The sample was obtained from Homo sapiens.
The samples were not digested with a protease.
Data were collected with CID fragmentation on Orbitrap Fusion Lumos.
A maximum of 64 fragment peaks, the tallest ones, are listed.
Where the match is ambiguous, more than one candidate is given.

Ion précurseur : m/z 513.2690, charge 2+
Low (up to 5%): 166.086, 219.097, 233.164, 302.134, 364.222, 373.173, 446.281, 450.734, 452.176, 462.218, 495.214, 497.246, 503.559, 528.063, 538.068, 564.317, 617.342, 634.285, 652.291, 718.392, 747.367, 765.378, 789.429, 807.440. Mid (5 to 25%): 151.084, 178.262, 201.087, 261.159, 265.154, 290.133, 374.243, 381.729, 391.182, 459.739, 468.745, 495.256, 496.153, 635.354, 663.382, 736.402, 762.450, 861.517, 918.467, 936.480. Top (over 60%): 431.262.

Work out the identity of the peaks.
m/z 201.087: y2-H2O
m/z 219.097: y2
m/z 233.164: a2
m/z 261.159: b2
m/z 374.243: b3
m/z 431.262: b4
m/z 634.285: y6-H2O
m/z 652.291: y6
m/z 747.367: y7-H2O
m/z 765.378: y7
m/z 789.429: b7-H2O
m/z 807.440: b7
m/z 918.467: b8-H2O
m/z 936.480: b8

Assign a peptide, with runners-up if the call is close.
FLLGNVYEA (prob. 0.99)

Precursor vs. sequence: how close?
Error +0.5 ppm vs. calculated m/z 513.2687.

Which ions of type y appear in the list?
y2, y6 and y7.

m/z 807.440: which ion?
The ion at m/z 807.440 is b7, corresponding to the first 7 residues (FLLGNVY), charge 1+.

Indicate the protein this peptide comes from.
Protein AAR2 homolog (AAR2, Q9Y312), residues 262 to 270.